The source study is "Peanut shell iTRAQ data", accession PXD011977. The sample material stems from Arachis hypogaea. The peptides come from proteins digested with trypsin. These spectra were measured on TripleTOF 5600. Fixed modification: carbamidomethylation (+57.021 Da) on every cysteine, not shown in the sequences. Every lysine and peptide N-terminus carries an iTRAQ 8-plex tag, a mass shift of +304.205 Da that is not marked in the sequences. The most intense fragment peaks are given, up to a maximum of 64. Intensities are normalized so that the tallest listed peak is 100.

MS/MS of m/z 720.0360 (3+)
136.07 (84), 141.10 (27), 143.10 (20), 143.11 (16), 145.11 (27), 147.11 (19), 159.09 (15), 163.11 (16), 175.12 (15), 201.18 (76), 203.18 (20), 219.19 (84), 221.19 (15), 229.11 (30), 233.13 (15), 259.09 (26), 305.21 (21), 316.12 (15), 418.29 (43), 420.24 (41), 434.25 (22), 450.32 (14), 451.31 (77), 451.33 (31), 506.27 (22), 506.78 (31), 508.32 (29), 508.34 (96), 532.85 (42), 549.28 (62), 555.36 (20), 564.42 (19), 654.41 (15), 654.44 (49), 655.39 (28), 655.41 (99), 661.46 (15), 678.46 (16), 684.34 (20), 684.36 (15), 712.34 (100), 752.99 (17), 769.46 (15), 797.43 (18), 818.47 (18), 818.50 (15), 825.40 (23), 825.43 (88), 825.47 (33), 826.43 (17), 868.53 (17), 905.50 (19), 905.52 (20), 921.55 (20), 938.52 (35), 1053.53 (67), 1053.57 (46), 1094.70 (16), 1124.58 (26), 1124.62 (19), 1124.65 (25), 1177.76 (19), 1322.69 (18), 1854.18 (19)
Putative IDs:
1) DEYLLDAESYFGK - 99%
PTMs: only the fixed ones
Molecular formula: C85[13C]14H148N20[15N]2O31
Calculated mass: 2157.1091 Da
Explained intensity: 37%
Bonds covered: 12 of 12
Precursor neutral mass: 2157.086 Da
Fragment ions:
- 451.31: y1 +K
- 508.34: y2 +G
- 655.41: y3 +F
- 818.47: y4 +Y
- 905.50: y5 +S
- 420.24: b1 +D
- 549.28: b2 +E
- 712.34: b3 +Y
- 825.43: b4 +L
- 938.52: b5 +L
- 1053.53: b6 +D
- 1124.58: b7 +A
- 684.36: a3
- 797.43: a4